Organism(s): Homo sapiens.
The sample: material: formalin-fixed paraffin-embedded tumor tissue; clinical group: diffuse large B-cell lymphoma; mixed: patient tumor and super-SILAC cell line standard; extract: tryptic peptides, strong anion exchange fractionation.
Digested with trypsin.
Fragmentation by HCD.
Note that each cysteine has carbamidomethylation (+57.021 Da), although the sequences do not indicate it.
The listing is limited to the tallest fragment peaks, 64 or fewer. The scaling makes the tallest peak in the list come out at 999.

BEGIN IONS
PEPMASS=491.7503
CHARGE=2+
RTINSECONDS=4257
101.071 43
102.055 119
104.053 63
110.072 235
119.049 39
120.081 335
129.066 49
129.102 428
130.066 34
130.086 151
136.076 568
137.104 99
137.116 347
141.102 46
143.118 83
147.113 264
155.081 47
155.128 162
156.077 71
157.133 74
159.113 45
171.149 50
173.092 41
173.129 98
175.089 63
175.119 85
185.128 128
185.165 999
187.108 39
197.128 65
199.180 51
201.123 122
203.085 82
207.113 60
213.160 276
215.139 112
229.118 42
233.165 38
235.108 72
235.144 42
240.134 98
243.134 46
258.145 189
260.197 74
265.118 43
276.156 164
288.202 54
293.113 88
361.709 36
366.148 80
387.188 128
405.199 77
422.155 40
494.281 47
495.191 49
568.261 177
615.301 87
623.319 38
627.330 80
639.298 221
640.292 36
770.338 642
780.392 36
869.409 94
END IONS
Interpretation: LVMAYEEK
Chance of being right: 99%
Other contenders: none in contention
Error: +2.0 ppm | Share of listed intensity explained: 61% | Bonds covered: 7 of 7 | From protein: Chromobox protein homolog 7 (CBX7, O95931) | Protein positions: 53-60 | Order not fixed by the main ion series: none
Peak identities: {"y1": 147.113, "y2": 276.156, "y3": 405.199, "y4": 568.261, "y5": 639.298, "y6": 770.338, "y7": 869.409, "b2": 213.160, "y1-18": 129.102, "y1-17": 130.086, "y2-18": 258.145, "y3-18": 387.188, "a2": 185.165, "int. MA-28": 175.089, "int. MA": 203.085, "int. AY-28": 207.113, "int. AY": 235.108, "int. YE-28": 265.118, "int. YE": 293.113, "int. MAY": 366.148, "int. YEE": 422.155, "int. MAYE": 495.191, "immonium E": 102.055, "immonium M": 104.053, "immonium Y": 136.076}